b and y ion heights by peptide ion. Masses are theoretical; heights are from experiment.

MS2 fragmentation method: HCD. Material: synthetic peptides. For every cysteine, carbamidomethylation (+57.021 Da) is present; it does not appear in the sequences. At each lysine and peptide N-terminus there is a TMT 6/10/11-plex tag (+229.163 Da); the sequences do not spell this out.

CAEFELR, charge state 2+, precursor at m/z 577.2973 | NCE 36
175.119|569 = y1
288.203|999 = y2
390.201|190 = b1
417.246|20 = y3
461.238|140 = b2
564.314|190 = y4
590.281|599 = b3
693.357|50 = y5
737.349|440 = b4
764.394|160 = y6
866.392|889 = b5
979.476|150 = b6

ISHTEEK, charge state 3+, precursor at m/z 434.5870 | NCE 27
284.176|689 = b3(2+)
334.700|609 = b4(2+)
343.254|70 = b1
368.208|170 = y4(2+)
376.276|569 = y1
399.221|340 = b5(2+)
430.286|290 = b2
463.743|190 = b6(2+)
505.318|999 = y2
567.345|500 = b3
634.361|799 = y3
735.409|270 = y4

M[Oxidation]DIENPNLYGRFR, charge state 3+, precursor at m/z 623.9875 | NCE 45
175.119|999 = y1
239.648|20 = y3(2+)
268.159|50 = y4(2+)
322.187|400 = y2
349.690|90 = y5(2+)
406.232|130 = y6(2+)
463.254|60 = y7(2+)
478.288|50 = y3
492.233|490 = b2
511.780|649 = y8(2+)
535.310|190 = y4
568.802|270 = y9(2+)
605.317|200 = b3
633.323|70 = y10(2+)
689.865|160 = y11(2+)
698.373|280 = y5
734.359|220 = b4
747.378|60 = y12(2+)
774.888|10 = b11(2+)
811.457|160 = y6
848.422|210 = b12(2+)
925.500|110 = y7
1022.553|180 = y8
1136.596|40 = y9
1265.639|30 = y10

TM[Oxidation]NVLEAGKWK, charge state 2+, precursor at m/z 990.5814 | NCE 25
331.218|200 = b1
376.276|539 = y1
478.253|170 = b2
524.339|100 = y5(2+)
562.355|420 = y2
588.861|40 = y6(2+)
592.296|140 = b3
645.403|80 = y7(2+)
691.365|460 = b4
694.937|60 = y8(2+)
709.908|160 = b9(2+)
802.947|380 = b10(2+)
804.449|430 = b5
825.476|150 = y10(2+)
919.613|140 = y3
933.491|699 = b6
976.634|529 = y4
1004.528|310 = b7
1047.672|999 = y5
1061.550|120 = b8
1176.714|549 = y6
1289.798|569 = y7
1388.867|130 = y8
1418.808|210 = b9
1502.910|140 = y9
1604.887|220 = b10

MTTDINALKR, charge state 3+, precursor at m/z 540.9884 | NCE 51
175.119|589 = y1
358.753|30 = y4(2+)
361.211|350 = b1
415.774|20 = y5(2+)
462.258|210 = b2
532.377|20 = y2
563.306|120 = b3
580.353|20 = y8(2+)
645.461|10 = y3
678.333|999 = b4
716.498|20 = y4
791.417|90 = b5
830.541|40 = y5
905.460|80 = b6
943.625|30 = y6
976.497|20 = b7
1058.652|20 = y7

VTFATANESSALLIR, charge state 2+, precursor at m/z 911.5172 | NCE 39
175.119|689 = y1
288.203|110 = y2
329.239|999 = b1
401.287|110 = y3
430.286|629 = b2
514.371|70 = y4
577.355|460 = b3
585.408|80 = y5
648.392|470 = b4
672.440|80 = y6
749.440|300 = b5
759.472|360 = y7
820.477|270 = b6
888.515|110 = y8
934.520|160 = b7
1002.558|140 = y9
1063.562|120 = b8
1073.595|230 = y10
1150.594|80 = b9
1174.643|310 = y11
1237.626|100 = b10
1245.680|410 = y12
1308.663|150 = b11
1392.748|320 = y13
1421.747|80 = b12
1493.796|579 = y14